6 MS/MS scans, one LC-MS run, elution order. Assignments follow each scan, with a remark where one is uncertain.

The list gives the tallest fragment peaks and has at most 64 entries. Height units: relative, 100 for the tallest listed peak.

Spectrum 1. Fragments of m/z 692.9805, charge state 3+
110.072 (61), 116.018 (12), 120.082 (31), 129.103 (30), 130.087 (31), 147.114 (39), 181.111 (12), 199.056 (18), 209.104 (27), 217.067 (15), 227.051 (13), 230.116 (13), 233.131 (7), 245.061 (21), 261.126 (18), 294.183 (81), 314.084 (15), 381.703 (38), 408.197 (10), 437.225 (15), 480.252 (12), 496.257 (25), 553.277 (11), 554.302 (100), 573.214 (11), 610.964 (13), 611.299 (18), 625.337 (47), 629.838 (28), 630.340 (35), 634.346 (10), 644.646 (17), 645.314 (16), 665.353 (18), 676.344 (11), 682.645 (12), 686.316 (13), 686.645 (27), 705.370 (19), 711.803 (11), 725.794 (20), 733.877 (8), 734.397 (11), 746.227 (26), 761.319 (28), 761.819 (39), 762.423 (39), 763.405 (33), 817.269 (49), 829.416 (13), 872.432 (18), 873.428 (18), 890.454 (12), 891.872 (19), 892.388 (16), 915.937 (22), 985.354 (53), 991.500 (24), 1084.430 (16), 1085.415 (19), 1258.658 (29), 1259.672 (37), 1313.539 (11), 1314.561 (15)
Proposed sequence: STSSSC(cam)HAPAVTQHAPYFK at M+1
Assignment confidence: probable, 90%
Bond coverage: 10 of 18
Organism: Homo sapiens
Precursor neutral mass: 2075.920 Da (M+1 peak)
Annotated peaks: 147.11 -> y(1)+; 294.18 -> y(2)+; 554.30 -> y(4)+; 625.34 -> y(5)+; 381.70 -> y(6)++; 890.45 -> y(7)+; 991.50 -> y(8)+; 496.26 -> y(8)++; 1258.66 -> y(11)+; 629.84 -> y(11)++; 665.35 -> y(12)++; 733.88 -> y(13)++; 1314.56 -> b(13)+; 129.10 -> y(1)-H2O+; 130.09 -> y(1)-NH3+; 873.43 -> y(7)-NH3+; 437.23 -> y(7)-NH3++; 686.65 -> parent-H2O+++; 181.11 -> internal HA-CO; 209.10 -> internal HA; 230.12 -> internal TQ; 233.13 -> internal PY-CO; 261.13 -> internal PY; 408.20 -> internal PYF; 110.07 -> imm H; 120.08 -> imm F; 630.34 -> y(11)++ M+1; 1259.67 -> y(11)+ M+1

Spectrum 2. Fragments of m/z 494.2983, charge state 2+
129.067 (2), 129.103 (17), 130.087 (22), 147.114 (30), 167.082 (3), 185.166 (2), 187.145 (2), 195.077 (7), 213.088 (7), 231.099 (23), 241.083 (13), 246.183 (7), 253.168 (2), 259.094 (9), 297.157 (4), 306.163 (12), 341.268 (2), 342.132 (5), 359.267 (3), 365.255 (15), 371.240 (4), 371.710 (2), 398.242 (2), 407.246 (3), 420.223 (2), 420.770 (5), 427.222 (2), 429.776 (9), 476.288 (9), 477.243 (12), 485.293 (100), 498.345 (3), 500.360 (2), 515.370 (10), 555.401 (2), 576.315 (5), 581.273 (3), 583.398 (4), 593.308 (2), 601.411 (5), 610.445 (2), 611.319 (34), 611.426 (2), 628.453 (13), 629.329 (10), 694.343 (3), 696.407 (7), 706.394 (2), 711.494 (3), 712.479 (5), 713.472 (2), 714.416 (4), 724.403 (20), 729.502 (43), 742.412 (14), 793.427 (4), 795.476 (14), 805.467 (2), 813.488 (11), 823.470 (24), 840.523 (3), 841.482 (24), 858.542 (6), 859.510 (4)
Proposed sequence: EETLRLVK
Assignment confidence: confident, 99%
Bond coverage: 7 of 7
Organism: Homo sapiens
Precursor neutral mass: 986.582 Da
Annotated peaks: 147.11 -> y(1)+; 246.18 -> y(2)+; 359.27 -> y(3)+; 515.37 -> y(4)+; 628.45 -> y(5)+; 729.50 -> y(6)+; 365.26 -> y(6)++; 858.54 -> y(7)+; 429.78 -> y(7)++; 259.09 -> b(2)+; 629.33 -> b(5)+; 742.41 -> b(6)+; 371.71 -> b(6)++; 841.48 -> b(7)+; 129.10 -> y(1)-H2O+; 130.09 -> y(1)-NH3+; 498.35 -> y(4)-NH3+; 611.43 -> y(5)-NH3+; 711.49 -> y(6)-H2O+; 712.48 -> y(6)-NH3+; 420.77 -> y(7)-H2O++; 241.08 -> b(2)-H2O+; 342.13 -> b(3)-H2O+; 611.32 -> b(5)-H2O+; 306.16 -> b(5)-H2O++; 724.40 -> b(6)-H2O+; 823.47 -> b(7)-H2O+; 231.10 -> a(2)+; 714.42 -> a(6)+; 813.49 -> a(7)+; 485.29 -> parent-H2O++; 371.24 -> internal TLR

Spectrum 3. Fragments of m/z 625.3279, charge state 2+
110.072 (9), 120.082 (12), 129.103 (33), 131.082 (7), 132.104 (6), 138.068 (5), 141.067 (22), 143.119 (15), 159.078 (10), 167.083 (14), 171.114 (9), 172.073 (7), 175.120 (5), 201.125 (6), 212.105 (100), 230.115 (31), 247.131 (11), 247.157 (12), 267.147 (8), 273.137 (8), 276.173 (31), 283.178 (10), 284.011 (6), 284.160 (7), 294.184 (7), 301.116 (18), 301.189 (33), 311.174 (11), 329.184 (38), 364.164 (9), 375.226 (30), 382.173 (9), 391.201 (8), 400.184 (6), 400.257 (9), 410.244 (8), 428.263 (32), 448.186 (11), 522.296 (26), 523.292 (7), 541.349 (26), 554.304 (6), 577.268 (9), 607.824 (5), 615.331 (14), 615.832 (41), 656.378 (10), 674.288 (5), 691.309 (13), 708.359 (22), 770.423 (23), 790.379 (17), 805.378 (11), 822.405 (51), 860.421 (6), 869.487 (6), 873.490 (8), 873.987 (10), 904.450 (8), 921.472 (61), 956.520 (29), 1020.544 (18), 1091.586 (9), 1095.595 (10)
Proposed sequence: GTAVVNGEFKDL
Assignment confidence: confident, 99%
Bond coverage: 9 of 11
Organism: Homo sapiens
Precursor neutral mass: 1248.641 Da
Annotated peaks: 132.10 -> y(1)+; 247.13 -> y(2)+; 375.23 -> y(3)+; 522.30 -> y(4)+; 708.36 -> y(6)+; 822.41 -> y(7)+; 921.47 -> y(8)+; 1020.54 -> y(9)+; 1091.59 -> y(10)+; 159.08 -> b(2)+; 230.12 -> b(3)+; 329.18 -> b(4)+; 805.38 -> y(7)-NH3+; 904.45 -> y(8)-NH3+; 141.07 -> b(2)-H2O+; 212.11 -> b(3)-H2O+; 311.17 -> b(4)-H2O+; 410.24 -> b(5)-H2O+; 131.08 -> a(2)+; 301.19 -> a(4)+; 143.12 -> internal AV-CO; 171.11 -> internal AV; 172.07 -> internal NG; 276.17 -> internal FK; 301.12 -> internal NGE; 391.20 -> internal FKD; 400.18 -> internal VNGE; 448.19 -> internal NGEF; 120.08 -> imm F

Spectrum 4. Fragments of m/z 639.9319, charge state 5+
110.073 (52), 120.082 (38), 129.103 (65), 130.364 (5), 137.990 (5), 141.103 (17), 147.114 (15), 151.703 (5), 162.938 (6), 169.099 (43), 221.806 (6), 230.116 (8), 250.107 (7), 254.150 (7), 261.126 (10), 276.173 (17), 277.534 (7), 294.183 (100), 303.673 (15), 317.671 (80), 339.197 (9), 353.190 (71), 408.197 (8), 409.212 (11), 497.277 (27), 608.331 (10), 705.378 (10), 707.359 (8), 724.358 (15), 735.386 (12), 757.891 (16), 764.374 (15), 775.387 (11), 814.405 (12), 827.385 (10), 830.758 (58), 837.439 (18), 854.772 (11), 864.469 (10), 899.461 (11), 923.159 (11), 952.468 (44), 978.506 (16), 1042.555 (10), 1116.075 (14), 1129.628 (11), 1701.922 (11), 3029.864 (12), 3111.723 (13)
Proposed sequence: PAVTQHAPYFKGTAVVN(deam)GEFKDLSLDDFK
Assignment confidence: confident, 99%
Bond coverage: 17 of 28
Organism: Homo sapiens
Precursor neutral mass: 3194.623 Da
Annotated peaks: 147.11 -> y(1)+; 294.18 -> y(2)+; 409.21 -> y(3)+; 724.36 -> y(6)+; 837.44 -> y(7)+; 952.47 -> y(8)+; 707.36 -> y(12)++; 814.41 -> y(14)++; 899.46 -> y(16)++; 978.51 -> y(18)++; 1042.56 -> y(19)++; 1116.08 -> y(20)++; 854.77 -> y(23)+++; 169.10 -> b(2)+; 497.28 -> b(5)+; 317.67 -> b(6)++; 705.38 -> b(7)+; 353.19 -> b(7)++; 735.39 -> b(14)++; 129.10 -> y(1)-H2O+; 276.17 -> y(2)-H2O+; 141.10 -> a(2)+; 230.12 -> internal TQ; 261.13 -> internal PY; 408.20 -> internal PYF; 110.07 -> imm H; 120.08 -> imm F

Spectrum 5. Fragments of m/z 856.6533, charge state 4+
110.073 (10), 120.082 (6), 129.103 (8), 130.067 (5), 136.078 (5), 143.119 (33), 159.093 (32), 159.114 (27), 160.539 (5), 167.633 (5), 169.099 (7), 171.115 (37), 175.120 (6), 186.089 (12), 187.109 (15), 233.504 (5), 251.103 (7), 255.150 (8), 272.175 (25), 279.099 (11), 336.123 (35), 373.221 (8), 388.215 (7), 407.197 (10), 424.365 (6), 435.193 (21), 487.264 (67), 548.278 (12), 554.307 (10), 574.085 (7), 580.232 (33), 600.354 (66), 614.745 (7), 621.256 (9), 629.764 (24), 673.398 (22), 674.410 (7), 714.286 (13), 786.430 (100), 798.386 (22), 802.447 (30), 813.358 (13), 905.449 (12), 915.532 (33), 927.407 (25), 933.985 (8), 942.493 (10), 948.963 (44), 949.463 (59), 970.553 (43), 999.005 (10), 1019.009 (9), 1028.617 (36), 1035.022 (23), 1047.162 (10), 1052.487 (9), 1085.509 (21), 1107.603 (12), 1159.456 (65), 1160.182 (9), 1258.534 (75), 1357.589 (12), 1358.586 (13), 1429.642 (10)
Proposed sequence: (carb)-NEFHDVN(deam)C(cam)EVVAVSVDSHFSHLAWINTPR
Assignment confidence: possible, 50%
Other possibilities: (carb)-N(deam)EFHDVNC(cam)EVVAVSVDSHFSHLAWINTPR (unlikely, 35%); something unlisted (unlikely, 15%)
Organism: Homo sapiens
Precursor neutral mass: 3422.584 Da
Annotated peaks (top candidate): 175.12 -> y(1)+; 272.18 -> y(2)+; 373.22 -> y(3)+; 487.26 -> y(4)+; 600.35 -> y(5)+; 786.43 -> y(6)+; 970.55 -> y(8)+; 1107.60 -> y(9)+; 554.31 -> y(9)++; 1019.01 -> y(18)++; 255.15 -> y(2)-NH3+; 110.07 -> imm H; 120.08 -> imm F; 159.09 -> imm W

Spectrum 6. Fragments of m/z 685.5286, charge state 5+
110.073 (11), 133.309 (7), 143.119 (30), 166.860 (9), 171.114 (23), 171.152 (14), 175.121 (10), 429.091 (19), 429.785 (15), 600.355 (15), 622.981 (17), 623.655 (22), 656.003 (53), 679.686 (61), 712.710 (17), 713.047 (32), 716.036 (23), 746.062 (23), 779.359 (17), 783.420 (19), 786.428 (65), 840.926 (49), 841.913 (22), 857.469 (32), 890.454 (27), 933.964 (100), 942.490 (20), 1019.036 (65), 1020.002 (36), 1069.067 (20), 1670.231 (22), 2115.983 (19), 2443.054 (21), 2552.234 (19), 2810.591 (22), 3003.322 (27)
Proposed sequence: (carb)-NEFHDVNC(cam)EVVAVSVDSHFSHLAWINTPR at M+1
Assignment confidence: probable, 85%
Other possibilities: something unlisted (unlikely, 15%)
Bond coverage: 11 of 28
Organism: Homo sapiens
Precursor neutral mass: 3422.607 Da (M+1 peak)
Annotated peaks: 175.12 -> y(1)+; 600.36 -> y(5)+; 786.43 -> y(6)+; 857.47 -> y(7)+; 783.42 -> y(13)++; 840.93 -> y(14)++; 890.45 -> y(15)++; 933.96 -> y(16)++; 622.98 -> y(16)+++; 656.00 -> y(17)+++; 1019.04 -> y(18)++; 679.69 -> y(18)+++; 712.71 -> y(19)+++; 143.12 -> internal VA-CO; 171.11 -> internal VA; 110.07 -> imm H; 713.05 -> y(19)+++ M+1

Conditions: Taxonomy: Homo sapiens. MS/MS fragmentation: HCD.